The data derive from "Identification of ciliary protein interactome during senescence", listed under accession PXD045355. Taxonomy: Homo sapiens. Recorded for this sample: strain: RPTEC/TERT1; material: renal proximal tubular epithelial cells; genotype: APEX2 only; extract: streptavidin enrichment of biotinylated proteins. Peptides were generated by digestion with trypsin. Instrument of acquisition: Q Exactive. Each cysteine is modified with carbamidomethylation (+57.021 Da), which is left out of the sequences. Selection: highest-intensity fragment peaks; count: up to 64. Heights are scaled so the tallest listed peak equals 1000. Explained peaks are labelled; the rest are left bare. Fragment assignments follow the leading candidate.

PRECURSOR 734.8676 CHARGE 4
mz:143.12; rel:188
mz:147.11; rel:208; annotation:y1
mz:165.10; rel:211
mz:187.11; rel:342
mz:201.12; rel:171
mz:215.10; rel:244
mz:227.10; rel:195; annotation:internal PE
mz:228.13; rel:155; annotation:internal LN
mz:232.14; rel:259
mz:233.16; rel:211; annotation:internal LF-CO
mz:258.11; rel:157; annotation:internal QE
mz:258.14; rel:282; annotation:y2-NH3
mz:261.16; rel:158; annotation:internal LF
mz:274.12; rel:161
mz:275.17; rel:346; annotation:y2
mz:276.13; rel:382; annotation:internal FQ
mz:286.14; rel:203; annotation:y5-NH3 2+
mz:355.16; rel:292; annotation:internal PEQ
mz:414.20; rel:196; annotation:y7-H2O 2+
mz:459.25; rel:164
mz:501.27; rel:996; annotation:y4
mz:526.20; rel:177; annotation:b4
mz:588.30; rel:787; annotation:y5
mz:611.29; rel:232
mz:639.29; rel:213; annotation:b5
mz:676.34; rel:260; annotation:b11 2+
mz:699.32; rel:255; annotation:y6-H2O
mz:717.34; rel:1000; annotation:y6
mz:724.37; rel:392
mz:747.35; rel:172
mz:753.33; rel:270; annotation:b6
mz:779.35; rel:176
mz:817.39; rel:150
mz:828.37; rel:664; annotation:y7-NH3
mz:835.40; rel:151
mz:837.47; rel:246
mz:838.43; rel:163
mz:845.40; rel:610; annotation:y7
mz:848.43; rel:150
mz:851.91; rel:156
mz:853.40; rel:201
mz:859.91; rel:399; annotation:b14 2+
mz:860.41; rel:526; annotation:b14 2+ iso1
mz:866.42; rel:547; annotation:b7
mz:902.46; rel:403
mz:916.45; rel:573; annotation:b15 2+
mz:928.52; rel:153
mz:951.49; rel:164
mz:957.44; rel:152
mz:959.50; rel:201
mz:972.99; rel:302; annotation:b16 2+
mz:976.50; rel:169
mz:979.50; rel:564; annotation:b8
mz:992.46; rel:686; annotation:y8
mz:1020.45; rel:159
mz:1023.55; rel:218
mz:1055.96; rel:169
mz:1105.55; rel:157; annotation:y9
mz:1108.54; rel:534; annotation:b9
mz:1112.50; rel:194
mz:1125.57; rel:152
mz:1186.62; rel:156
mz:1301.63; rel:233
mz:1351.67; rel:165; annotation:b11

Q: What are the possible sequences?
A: VCEHLNLLEKDYFGLLFQESPEQK, probability 0.99

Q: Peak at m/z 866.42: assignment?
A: The ion b7 gives the peak at m/z 866.42; it corresponds to the first 7 residues (VCEHLNL), charge 1+.